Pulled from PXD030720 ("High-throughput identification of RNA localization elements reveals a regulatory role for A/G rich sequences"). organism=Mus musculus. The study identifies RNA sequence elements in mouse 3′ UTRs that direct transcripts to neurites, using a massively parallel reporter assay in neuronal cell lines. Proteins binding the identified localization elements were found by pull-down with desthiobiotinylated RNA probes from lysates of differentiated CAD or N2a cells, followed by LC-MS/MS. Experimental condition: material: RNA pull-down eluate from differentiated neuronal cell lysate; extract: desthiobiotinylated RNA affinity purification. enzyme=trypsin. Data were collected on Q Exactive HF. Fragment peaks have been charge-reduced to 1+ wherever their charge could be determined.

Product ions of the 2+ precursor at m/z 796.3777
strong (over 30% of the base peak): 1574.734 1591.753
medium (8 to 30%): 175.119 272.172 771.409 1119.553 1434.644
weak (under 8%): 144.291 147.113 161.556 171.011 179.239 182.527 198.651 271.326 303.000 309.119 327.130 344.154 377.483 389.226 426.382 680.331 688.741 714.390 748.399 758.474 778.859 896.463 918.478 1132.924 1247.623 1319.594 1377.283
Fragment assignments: 175.119 = y1; 714.390 = y6; 771.409 = y7; 918.478 = y8; 1119.553 = y10; 1247.623 = y11; 327.130 = b3-H2O; 1591.753 = precursor
Matches:
* ESQQSNFGPGEQKR, probability 90%
Formula: C65H102N22O25 | Theoretical neutral mass: 1590.7386 Da | Mass error: +1.4 ppm | From protein: AF4/FMR2 family member 4 (Aff4, Q9ESC8) | Position in protein: 346-359 | Organism: Mus musculus | Order not fixed by the main ion series: E1-Q3, S5-N6, P9-K13